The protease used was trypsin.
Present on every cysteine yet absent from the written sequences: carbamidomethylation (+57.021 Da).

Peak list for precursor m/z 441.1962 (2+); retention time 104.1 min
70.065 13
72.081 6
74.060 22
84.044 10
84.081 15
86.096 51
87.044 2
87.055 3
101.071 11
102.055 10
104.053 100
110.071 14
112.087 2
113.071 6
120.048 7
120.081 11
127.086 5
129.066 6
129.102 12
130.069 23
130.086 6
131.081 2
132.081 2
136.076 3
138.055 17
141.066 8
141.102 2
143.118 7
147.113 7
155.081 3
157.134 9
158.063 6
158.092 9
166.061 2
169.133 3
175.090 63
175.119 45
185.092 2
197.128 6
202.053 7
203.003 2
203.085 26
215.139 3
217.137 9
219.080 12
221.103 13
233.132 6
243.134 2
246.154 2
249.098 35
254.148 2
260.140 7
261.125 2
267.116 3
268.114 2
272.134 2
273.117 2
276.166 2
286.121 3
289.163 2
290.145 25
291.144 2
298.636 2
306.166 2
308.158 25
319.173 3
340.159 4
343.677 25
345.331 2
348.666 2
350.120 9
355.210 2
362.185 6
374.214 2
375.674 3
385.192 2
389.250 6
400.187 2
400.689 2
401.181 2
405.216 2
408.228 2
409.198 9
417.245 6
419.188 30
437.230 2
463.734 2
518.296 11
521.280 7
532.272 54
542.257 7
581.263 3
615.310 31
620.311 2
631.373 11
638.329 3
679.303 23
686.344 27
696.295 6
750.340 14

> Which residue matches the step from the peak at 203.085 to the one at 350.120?
A residue mass of 147.035, that of methionine (M) with oxidation, matches the observed gap of 147.035.

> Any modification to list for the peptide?
Yes, the peptide bears oxidation on M3.

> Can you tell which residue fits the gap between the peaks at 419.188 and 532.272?
Gap 113.084: leucine or isoleucine (L/I), residue mass 113.084.

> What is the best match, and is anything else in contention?
#1 MAM(ox)IEDR (very strong, 99%)

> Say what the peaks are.
E-H2O immonium at 84.044, L/I immonium at 86.096, E immonium at 102.055, M immonium at 104.053, R-NH3 immonium at 112.087, y1-NH3 at 158.092, a2 at 175.090, y1 at 175.119, b2 at 203.085, IE-CO internal at 215.139, AM(ox) internal at 219.080, M(ox)I-CO internal at 233.132, IE internal at 243.134, M(ox)I internal at 261.125, y2-H2O at 272.134, y2-NH3 at 273.117, b3-CH4SO at 286.121, y2 at 290.145, y5-CH4SO 2+ at 308.158, y5 2+ at 340.159, y6-CH4SO 2+ at 343.677, b3 at 350.120, y6 2+ at 375.674, y3-H2O at 401.181, prec-CH4SO 2+ at 409.198, y3 at 419.188, y4 at 532.272, y5-CH4SO at 615.310, y5 at 679.303, y6-CH4SO at 686.344, y6 at 750.340

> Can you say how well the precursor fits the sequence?
The mass error is -0.5 ppm, as the calculated m/z is 441.1964.

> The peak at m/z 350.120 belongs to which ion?
The annotation at m/z 350.120 is b3, which stands for the first 3 residues (MAM), charge 1+.